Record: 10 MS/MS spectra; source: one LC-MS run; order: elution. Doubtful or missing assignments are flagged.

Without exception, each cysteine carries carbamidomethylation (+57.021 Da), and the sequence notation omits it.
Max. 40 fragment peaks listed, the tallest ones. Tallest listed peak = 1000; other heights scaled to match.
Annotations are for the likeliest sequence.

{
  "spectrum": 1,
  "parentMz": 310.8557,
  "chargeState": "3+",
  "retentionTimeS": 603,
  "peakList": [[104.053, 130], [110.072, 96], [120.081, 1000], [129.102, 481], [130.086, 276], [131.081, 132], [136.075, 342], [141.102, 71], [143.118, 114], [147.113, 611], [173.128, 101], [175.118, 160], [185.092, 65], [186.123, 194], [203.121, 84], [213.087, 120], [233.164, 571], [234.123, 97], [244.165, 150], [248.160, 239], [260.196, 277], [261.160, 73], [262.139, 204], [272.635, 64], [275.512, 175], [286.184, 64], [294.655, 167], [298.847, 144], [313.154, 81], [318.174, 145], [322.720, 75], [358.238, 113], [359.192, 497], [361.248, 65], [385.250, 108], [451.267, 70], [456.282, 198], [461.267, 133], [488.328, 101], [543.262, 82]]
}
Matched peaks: y1 +R at 175.118 | y3 +PI at 385.250 | immonium H at 110.072
Sequence: LPPTHPIR
Reliability: 0.85
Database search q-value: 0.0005
Order taken from the database: L1-H5, P6-I7

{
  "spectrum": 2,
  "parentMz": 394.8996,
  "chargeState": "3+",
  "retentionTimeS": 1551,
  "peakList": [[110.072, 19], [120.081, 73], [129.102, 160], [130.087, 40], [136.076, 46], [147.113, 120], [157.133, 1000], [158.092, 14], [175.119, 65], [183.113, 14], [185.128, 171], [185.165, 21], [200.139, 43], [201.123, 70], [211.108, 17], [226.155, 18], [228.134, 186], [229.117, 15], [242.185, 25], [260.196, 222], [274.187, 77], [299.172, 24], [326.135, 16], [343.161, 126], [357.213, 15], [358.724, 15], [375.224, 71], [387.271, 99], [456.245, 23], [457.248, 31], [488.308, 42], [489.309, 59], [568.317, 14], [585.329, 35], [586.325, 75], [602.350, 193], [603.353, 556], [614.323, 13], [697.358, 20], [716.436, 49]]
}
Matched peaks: y1 +R at 175.119 | y2 +V at 274.187 | y3 +L at 387.271 | b2 +DL at 229.117 | b3 +K at 357.213 | y1-NH3 at 158.092 | b2-H2O at 211.108 | a2 at 201.123
Sequence: DLKPENVLVR
Reliability: 0.50
Not ruled out: IKDENPVLVR (confidence 0.35)
The evidence is split between these peptides.

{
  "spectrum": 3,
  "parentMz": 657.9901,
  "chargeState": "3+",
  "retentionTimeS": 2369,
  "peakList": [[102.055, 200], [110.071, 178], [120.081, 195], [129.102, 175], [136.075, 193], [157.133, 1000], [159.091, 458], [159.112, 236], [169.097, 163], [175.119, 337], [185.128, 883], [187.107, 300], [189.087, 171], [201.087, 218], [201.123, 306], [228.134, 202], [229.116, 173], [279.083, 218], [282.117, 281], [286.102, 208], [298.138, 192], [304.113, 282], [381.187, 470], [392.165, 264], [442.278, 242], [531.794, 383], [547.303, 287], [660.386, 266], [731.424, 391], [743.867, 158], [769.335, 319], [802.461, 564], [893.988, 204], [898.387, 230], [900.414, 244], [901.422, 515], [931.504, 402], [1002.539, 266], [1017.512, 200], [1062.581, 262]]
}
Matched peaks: y1 +R at 175.119 | y9 at 1017.512 | y13++ at 743.867 | b2 +AL at 185.128 | a2 at 157.133 | immonium E at 102.055 | immonium H at 110.071 | immonium F at 120.081
Sequence: ALDSVANFHLQNGAMVER
Reliability: 0.60

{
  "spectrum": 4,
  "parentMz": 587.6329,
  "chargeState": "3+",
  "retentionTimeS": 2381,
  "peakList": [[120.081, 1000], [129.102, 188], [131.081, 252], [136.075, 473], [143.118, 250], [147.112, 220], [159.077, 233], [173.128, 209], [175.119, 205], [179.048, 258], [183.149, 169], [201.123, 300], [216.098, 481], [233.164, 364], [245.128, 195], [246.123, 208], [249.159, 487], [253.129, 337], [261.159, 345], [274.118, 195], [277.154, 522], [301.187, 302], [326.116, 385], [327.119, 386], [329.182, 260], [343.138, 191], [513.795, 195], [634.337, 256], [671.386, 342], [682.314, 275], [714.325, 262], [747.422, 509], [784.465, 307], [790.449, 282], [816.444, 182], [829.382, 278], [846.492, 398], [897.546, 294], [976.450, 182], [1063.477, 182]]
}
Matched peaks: y1 +K at 147.112 | y8 at 790.449 | y1-H2O at 129.102 | y5-H2O++ at 245.128
Sequence: TQSNPENTVGILTMAGK
Reliability: 0.60
Probably co-isolated: SAGLVLSALSEK, 2+, precursor 587.84. Ions: b2 at 159.077 | b3 at 216.098 | b4 at 329.182 | y6 at 634.337 | y7 at 747.422 | y8 at 846.492

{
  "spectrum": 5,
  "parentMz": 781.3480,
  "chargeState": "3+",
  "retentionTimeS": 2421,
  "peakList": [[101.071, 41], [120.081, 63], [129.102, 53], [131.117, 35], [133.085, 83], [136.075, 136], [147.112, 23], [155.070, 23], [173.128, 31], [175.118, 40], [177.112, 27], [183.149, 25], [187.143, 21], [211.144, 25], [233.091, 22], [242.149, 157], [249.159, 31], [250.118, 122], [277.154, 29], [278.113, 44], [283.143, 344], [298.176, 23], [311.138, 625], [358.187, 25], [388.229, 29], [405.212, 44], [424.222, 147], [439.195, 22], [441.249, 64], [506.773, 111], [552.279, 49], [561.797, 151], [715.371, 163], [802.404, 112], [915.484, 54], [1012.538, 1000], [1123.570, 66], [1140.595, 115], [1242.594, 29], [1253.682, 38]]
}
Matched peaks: y1 +K at 147.112 | y11 at 1242.594 | b2 +NY at 278.113 | y1-H2O at 129.102 | a2 at 250.118 | immonium F at 120.081 | immonium Y at 136.075
Sequence: NYGSEFECISTLEGHENEVK
Reliability: 0.60

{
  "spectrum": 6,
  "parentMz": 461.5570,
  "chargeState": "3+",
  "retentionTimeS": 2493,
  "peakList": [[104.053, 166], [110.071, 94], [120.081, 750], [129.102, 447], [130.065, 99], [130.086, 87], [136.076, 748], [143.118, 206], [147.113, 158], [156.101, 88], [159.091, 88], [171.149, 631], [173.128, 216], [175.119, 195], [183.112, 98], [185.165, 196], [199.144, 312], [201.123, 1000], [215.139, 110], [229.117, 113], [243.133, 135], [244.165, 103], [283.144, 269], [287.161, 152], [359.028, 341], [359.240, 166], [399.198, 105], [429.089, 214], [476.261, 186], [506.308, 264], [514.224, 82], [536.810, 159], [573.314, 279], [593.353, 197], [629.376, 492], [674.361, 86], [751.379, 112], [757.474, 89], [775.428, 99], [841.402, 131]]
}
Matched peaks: y1 +R at 175.119 | y3 +AI at 359.240 | y4 +F at 506.308 | immonium M at 104.053 | immonium F at 120.081
Sequence: NICTEAGMFAIR
Reliability: 0.90
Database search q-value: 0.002
Order taken from the database: N1-M8, A10-I11

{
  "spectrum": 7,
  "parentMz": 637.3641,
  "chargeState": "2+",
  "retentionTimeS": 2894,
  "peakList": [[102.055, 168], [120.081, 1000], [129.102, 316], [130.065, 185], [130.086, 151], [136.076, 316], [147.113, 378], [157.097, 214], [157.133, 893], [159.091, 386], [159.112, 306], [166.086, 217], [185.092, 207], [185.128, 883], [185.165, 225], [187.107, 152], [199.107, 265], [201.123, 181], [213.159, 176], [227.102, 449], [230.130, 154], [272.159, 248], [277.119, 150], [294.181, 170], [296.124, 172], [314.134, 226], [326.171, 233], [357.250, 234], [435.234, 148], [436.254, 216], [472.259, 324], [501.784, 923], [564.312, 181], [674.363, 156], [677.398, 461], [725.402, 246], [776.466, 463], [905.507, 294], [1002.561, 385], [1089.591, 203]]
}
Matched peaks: y1 +K at 147.113 | y2 +F at 294.181 | y4 +AA at 436.254 | y5 +Q at 564.312 | y6 +L at 677.398 | y7 +V at 776.466 | y8 +E at 905.507 | y9 +P at 1002.561 | y9++ at 501.784 | y10 +S at 1089.591 | b2 +AL at 185.128 | b3 +S at 272.159 | y1-H2O at 129.102 | y1-NH3 at 130.086 | a2 at 157.133 | internal SP-CO at 157.097 | internal SP at 185.092 | internal VL-CO at 185.165 | internal PE-CO at 199.107 | internal LS at 201.123 | internal VL at 213.159 | internal PE at 227.102 | internal SPE-H2O at 296.124 | internal SPE at 314.134 | internal PEV at 326.171 | immonium E at 102.055 | immonium F at 120.081
Sequence: ALSPEVLQAAFK
Reliability: 0.99
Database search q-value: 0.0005
Order taken from the database: A1-L2

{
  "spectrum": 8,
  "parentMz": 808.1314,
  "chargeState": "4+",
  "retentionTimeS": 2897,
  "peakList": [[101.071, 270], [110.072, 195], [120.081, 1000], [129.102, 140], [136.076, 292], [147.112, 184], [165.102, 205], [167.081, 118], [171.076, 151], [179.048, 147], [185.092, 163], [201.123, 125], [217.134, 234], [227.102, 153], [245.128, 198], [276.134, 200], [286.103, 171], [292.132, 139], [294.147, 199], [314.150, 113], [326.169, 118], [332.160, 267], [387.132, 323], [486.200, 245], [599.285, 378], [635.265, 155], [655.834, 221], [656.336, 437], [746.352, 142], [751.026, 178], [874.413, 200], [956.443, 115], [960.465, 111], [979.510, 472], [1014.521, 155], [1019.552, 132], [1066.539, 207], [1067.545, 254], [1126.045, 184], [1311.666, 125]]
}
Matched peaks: y1 +K at 147.112 | y2 +M(ox) at 294.147 | b3 +CPE at 387.132 | b4 +V at 486.200 | b5 +L at 599.285 | y1-H2O at 129.102 | y2-H2O at 276.134 | internal PEV at 326.169 | immonium Q at 101.071 | immonium H at 110.072 | immonium Y at 136.076
Sequence: CPEVLYQPSMIGMENAGIHETTYNSIM(ox)K
Reliability: 0.55

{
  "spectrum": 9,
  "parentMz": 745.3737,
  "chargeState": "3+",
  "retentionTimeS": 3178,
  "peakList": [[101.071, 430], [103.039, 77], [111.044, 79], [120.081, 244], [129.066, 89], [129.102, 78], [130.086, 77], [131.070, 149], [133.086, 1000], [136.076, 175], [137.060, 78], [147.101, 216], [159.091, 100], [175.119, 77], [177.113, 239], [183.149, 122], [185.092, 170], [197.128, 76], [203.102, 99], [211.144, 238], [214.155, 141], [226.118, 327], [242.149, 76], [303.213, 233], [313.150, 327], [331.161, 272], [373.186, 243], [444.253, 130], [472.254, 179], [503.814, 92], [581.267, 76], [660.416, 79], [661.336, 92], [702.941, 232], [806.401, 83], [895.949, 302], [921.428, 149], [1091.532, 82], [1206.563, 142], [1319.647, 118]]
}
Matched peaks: y1 +R at 175.119 | y2 +K at 303.213 | y7 at 806.401 | y8 +D at 921.428 | y10 +AV at 1091.532 | y11 +D at 1206.563 | y12 +I at 1319.647 | y16++ at 895.949 | b2 +TT at 203.102 | b3 +Q at 331.161 | b2-H2O at 185.092 | b3-H2O at 313.150 | internal PQF at 373.186 | internal PQFV at 472.254 | immonium Q at 101.071 | immonium F at 120.081
Sequence: TTQIPQFVIDAVDAETSDKR
Reliability: 0.90
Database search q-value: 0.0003
Order taken from the database: P5-V8, A11-V12, A14-D18

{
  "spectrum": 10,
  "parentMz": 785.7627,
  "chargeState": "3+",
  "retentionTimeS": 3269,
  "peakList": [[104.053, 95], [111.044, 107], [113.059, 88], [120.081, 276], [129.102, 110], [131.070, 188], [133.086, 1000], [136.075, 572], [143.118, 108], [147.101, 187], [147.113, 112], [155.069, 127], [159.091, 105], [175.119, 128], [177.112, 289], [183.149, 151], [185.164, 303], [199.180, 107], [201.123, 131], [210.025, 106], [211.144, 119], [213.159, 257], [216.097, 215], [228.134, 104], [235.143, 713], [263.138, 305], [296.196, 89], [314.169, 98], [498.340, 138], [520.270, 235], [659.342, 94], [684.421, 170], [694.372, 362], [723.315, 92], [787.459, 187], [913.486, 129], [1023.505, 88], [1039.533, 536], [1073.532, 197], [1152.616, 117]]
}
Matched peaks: y1 +K at 147.113 | y10 at 1039.533 | y10++ at 520.270 | y11 +L at 1152.616 | b2 +YV at 263.138 | y1-H2O at 129.102 | y2-NH3 at 201.123 | a2 at 235.143 | internal VDV at 314.169 | immonium Y at 136.075
Sequence: YVSQVDVVLSLLPASCHAVVAK
Reliability: 0.60

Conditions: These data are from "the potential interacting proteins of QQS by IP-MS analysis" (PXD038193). The sample was prepared from Arabidopsis thaliana. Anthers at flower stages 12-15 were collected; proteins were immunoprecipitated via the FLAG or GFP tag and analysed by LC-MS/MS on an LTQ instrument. Recorded for this sample: material: anthers; time: flower stage 12-15; genotype: QQS overexpression (35S:QQS-Flag); extract: anti-FLAG immunoprecipitation. Protease for the digest: trypsin. Instrument = LTQ; fragmentation = HCD.